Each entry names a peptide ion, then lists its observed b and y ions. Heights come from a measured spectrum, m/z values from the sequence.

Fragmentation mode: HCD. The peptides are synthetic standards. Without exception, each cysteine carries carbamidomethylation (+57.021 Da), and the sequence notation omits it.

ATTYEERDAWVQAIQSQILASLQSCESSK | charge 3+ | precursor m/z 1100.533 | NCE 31
147.113 | 12 [y(1)+]; 234.145 | 11 [y(2)+]; 321.177 | 22 [y(3)+]; 450.219 | 14 [y(4)+]; 519.230 | 9 [b(9)++]; 610.250 | 32 [y(5)+];
612.270 | 24 [b(10)++]; 661.804 | 21 [b(11)++]; 697.282 | 74 [y(6)+]; 725.833 | 36 [b(12)++]; 761.352 | 48 [b(13)++]; 817.894 | 6 [b(14)++];
825.341 | 43 [y(7)+]; 851.389 | 7 [b(7)+]; 938.425 | 41 [y(8)+]; 966.416 | 17 [b(8)+]; 989.499 | 6 [y(18)++]; 1025.457 | 88 [y(9)+];
1037.453 | 30 [b(9)+]; 1046.011 | 8 [b(18)++]; 1096.494 | 85 [y(10)+]; 1209.578 | 100 [y(11)+]; 1223.533 | 62 [b(10)+]; 1322.601 | 92 [b(11)+];
1450.660 | 41 [b(12)+]; 1521.697 | 39 [b(13)+]; 1537.753 | 21 [y(14)+]; 1634.781 | 31 [b(14)+]; 1665.811 | 11 [y(15)+]; 1762.839 | 9 [b(15)+]

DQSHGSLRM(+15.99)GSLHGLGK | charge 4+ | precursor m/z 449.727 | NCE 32
147.113 | 23 [y(1)+]; 204.134 | 59 [y(2)+]; 244.093 | 54 [b(2)+]; 256.153 | 47 [y(5)++]; 317.218 | 18 [y(3)+]; 331.125 | 4 [b(3)+];
374.240 | 100 [y(4)+]; 384.722 | 3 [y(8)++]; 441.215 | 25 [b(8)++]; 443.575 | 26 [y(13)+++]; 474.890 | 13 [b(13)+++]; 489.261 | 57 [y(14)+++];
493.897 | 17 [b(14)+++]; 511.299 | 20 [y(5)+]; 518.272 | 64 [y(15)+++]; 550.599 | 11 [b(16)+++]; 586.759 | 25 [b(11)++]; 643.301 | 25 [b(12)++];
664.859 | 51 [y(13)++]; 740.341 | 4 [b(14)++]; 768.436 | 2 [y(8)+]

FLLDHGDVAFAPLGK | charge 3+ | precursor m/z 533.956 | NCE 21
147.113 | 1 [y(1)+]; 204.134 | 2 [y(2)+]; 207.639 | 2 [y(4)++]; 243.158 | 3 [y(5)++]; 261.160 | 22 [b(2)+]; 313.668 | 1 [b(5)++];
316.692 | 14 [y(6)++]; 342.179 | 1 [b(6)++]; 352.211 | 9 [y(7)++]; 374.244 | 1 [b(3)+]; 399.693 | 6 [b(7)++]; 401.745 | 2 [y(8)++];
414.271 | 23 [y(4)+]; 449.227 | 11 [b(8)++]; 484.745 | 16 [b(9)++]; 485.308 | 18 [y(5)+]; 489.271 | 1 [b(4)+]; 556.298 | 4 [y(11)++];
558.280 | 6 [b(10)++]; 593.798 | 3 [b(11)++]; 613.812 | 8 [y(12)++]; 626.330 | 1 [b(5)+]; 632.377 | 41 [y(6)+]; 642.325 | 1 [b(12)++];
670.354 | 100 [y(13)++]; 683.351 | 1 [b(6)+]; 698.867 | 1 [b(13)++]; 703.414 | 14 [y(7)+]; 726.896 | 15 [y(14)++]; 798.378 | 6 [b(7)+];
802.482 | 1 [y(8)+]; 897.446 | 11 [b(8)+]; 917.509 | 1 [y(9)+]; 968.484 | 11 [b(9)+]; 974.531 | 1 [y(10)+]; 1115.552 | 2 [b(10)+];
1186.589 | 1 [b(11)+]

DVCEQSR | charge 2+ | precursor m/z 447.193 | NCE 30
175.119 | 8 [y(1)+]; 215.103 | 9 [b(2)+]; 262.151 | 7 [y(2)+]; 340.145 | 15 [y(5)++]; 375.133 | 2 [b(3)+]; 390.210 | 16 [y(3)+];
519.252 | 28 [y(4)+]; 679.283 | 100 [y(5)+]

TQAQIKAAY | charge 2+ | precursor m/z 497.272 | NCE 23
182.081 | 40 [y(1)+]; 230.114 | 71 [b(2)+]; 253.118 | 9 [y(2)+]; 301.151 | 12 [b(3)+]; 324.155 | 2 [y(3)+]; 371.216 | 5 [b(7)++];
406.735 | 12 [b(8)++]; 429.209 | 7 [b(4)+]; 446.748 | 4 [y(8)++]; 452.250 | 10 [y(4)+]; 542.293 | 9 [b(5)+]; 565.334 | 14 [y(5)+];
693.393 | 16 [y(6)+]; 741.425 | 7 [b(7)+]; 764.430 | 100 [y(7)+]; 812.462 | 26 [b(8)+]

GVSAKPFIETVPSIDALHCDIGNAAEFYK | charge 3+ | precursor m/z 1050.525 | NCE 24
147.113 | 23 [y(1)+]; 157.097 | 18 [b(2)+]; 244.129 | 25 [b(3)+]; 310.176 | 25 [y(2)+]; 315.166 | 80 [b(4)+]; 443.261 | 67 [b(5)+];
457.245 | 30 [y(3)+]; 540.314 | 9 [b(6)+]; 586.287 | 11 [y(4)+]; 657.324 | 12 [y(5)+]; 687.382 | 28 [b(7)+]; 712.817 | 32 [y(12)++];
800.466 | 10 [b(8)+]; 804.877 | 20 [y(14)++]; 899.426 | 22 [y(8)+]; 932.004 | 31 [b(18)++]; 1010.975 | 51 [y(18)++]; 1012.510 | 45 [y(9)+];
1069.533 | 10 [b(20)++]; 1126.075 | 11 [b(21)++]; 1129.625 | 27 [b(11)+]; 1175.555 | 20 [y(21)++]; 1287.567 | 25 [y(11)+]; 1347.166 | 20 [b(26)++];
1354.157 | 100 [y(24)++]; 1420.700 | 11 [b(27)++]; 1424.626 | 22 [y(12)+]

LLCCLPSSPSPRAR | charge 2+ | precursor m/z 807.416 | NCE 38
175.119 | 42 [y(1)+]; 227.175 | 38 [b(2)+]; 246.156 | 8 [y(2)+]; 387.206 | 53 [b(3)+]; 477.759 | 37 [y(9)++]; 499.310 | 5 [y(4)+];
534.301 | 13 [y(10)++]; 547.237 | 21 [b(4)+]; 614.317 | 11 [y(11)++]; 683.395 | 20 [y(6)+]; 694.332 | 37 [y(12)++]; 750.874 | 21 [y(13)++];
770.427 | 11 [y(7)+]; 857.459 | 14 [y(8)+]; 954.512 | 100 [y(9)+]; 1067.596 | 11 [y(10)+]; 1227.626 | 10 [y(11)+]

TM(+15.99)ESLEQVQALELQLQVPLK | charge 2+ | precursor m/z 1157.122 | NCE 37
147.113 | 25 [y(1)+]; 249.090 | 65 [b(2)+]; 260.197 | 20 [y(2)+]; 357.250 | 100 [y(3)+]; 378.133 | 39 [b(3)+]; 456.318 | 23 [y(4)+];
465.165 | 24 [b(4)+]; 578.249 | 8 [b(5)+]; 584.377 | 8 [y(5)+]; 697.461 | 20 [y(6)+]; 707.292 | 6 [b(6)+]; 825.519 | 6 [y(7)+];
934.419 | 8 [b(8)+]; 938.603 | 7 [y(8)+]; 1180.730 | 7 [y(10)+]; 1251.767 | 7 [y(11)+]